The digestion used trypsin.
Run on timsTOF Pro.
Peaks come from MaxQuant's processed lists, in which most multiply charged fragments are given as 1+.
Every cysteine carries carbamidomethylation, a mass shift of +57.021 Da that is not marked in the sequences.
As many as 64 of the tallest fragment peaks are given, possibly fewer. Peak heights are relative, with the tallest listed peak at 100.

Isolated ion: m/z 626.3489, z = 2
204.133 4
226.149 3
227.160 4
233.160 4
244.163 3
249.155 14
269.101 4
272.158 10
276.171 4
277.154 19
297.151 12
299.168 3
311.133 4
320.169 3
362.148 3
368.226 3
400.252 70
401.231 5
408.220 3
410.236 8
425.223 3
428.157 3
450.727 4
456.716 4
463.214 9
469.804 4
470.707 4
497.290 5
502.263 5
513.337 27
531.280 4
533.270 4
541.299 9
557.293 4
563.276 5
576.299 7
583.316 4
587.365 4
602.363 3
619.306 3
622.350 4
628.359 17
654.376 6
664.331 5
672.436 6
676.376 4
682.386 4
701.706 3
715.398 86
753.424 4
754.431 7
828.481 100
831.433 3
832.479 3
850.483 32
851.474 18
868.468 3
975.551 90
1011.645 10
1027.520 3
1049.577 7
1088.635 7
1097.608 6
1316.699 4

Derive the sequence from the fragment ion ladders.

The precursor at m/z 626.3489 with charge 2+ has a neutral mass of 1250.683 Da.

y ladder from the C-terminus, baseline water + proton = 19.018:
y 400.252: +381.234 = a gap that this step does not resolve
y 513.337: +113.085 = L/I
y 628.359: +115.022 = D
y 715.398: +87.039 = S
y 828.481: +113.083 = L/I
y 975.551: +147.070 = F
y 1088.635: +113.084 = L/I
Remaining mass between the last y ion and MH+: 163.06 = Y

What the steps support is YLFLSDL<gap 381.234>; they leave the rest open. Leu and Ile weigh the same, so both are written L.

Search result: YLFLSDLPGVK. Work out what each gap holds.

381.234: PGVK, 381.238 by calculation
Total: 1250.691 Da calculated, 1250.683 Da from the precursor.

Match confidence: near certain, 99%
Peak labels: 400.252 = y4 | 513.337 = y5 | 628.359 = y6 | 715.398 = y7 | 828.481 = y8 | 975.551 = y9 | 1088.635 = y10 | 277.154 = b2 | 249.155 = a2 | 463.214 = int FLSD